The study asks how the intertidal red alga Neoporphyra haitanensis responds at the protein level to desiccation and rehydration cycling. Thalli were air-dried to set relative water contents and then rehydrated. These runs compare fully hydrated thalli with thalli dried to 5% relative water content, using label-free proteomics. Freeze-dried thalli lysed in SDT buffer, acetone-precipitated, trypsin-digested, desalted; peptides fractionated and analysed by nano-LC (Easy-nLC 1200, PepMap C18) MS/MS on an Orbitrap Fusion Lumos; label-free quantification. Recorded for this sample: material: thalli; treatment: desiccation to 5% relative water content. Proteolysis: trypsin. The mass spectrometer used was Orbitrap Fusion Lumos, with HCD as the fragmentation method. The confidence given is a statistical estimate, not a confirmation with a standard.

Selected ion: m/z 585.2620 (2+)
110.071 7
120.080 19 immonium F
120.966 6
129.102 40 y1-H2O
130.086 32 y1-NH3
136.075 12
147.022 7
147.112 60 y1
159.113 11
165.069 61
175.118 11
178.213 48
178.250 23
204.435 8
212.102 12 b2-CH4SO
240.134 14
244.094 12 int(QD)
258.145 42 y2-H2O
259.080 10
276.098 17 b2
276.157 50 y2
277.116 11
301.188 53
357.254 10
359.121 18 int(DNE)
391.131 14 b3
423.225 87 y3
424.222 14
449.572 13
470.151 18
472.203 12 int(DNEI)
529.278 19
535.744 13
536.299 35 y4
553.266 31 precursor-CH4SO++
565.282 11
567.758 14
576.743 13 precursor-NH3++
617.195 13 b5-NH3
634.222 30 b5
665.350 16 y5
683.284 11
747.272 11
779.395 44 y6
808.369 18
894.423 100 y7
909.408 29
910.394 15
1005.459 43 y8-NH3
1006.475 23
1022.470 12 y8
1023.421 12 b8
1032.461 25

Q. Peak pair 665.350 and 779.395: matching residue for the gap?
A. Gap of 114.045 observed, consistent with residue mass 114.043 for asparagine (N).

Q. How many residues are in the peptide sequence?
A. 9 residues in total.

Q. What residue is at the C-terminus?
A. Lysine (K).

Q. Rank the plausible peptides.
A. M(ox)QDNEIFEK
How sure: firm